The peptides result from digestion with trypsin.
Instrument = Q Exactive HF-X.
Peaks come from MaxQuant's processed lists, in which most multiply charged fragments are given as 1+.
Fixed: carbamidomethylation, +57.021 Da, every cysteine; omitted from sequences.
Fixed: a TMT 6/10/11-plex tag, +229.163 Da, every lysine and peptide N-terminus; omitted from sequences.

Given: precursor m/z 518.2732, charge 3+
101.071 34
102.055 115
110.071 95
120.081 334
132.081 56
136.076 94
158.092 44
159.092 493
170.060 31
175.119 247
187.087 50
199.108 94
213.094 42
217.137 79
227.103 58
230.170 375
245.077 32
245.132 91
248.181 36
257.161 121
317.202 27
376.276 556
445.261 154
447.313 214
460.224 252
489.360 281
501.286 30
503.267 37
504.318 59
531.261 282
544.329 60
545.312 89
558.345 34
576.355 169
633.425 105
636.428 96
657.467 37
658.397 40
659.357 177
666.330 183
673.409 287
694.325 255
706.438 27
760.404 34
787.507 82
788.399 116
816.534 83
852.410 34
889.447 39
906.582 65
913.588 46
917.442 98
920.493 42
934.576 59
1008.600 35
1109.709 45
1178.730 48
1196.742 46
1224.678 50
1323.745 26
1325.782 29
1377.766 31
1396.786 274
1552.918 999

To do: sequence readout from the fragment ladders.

The precursor has m/z 518.2732 and charge 3+, which gives a neutral mass of 1551.798 Da.

Series: y; read from: C-terminus; start: water plus a proton (19.018):
y1 376.276: +357.258 = K(+229.16)
y2 447.313: +71.037 = A
y3 576.355: +129.042 = E
y4 673.409: +97.054 = P
The gap from the last y ion to the whole peptide (MH+) is 879.40, which corresponds to unidentified residues

The b series is read from the N-terminus and starts from a proton (1.007):
b2 460.224: +459.217 = possibly D + D, after taking off the terminal +229.16
b3 531.261: +71.037 = A
b4 694.325: +163.064 = Y

Joining the ladders at b 694.325 and y 673.409: 186.08 = W

From these steps alone: <gap 459.217>AYWPEAK.

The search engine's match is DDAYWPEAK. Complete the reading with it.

459.217: (+229.16)-DD, 459.217 by calculation
Peptide mass: 1551.798 Da (calculated).

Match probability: 0.99
Peak labels:
  376.276 y1
  447.313 y2
  576.355 y3
  673.409 y4
  460.224 b2
  531.261 b3
  694.325 b4
  558.345 y3-H2O
  317.202 a1
  503.267 a3
  666.330 a4
  102.055 imm. E
  136.076 imm. Y
  159.092 imm. W
  230.170 intact tag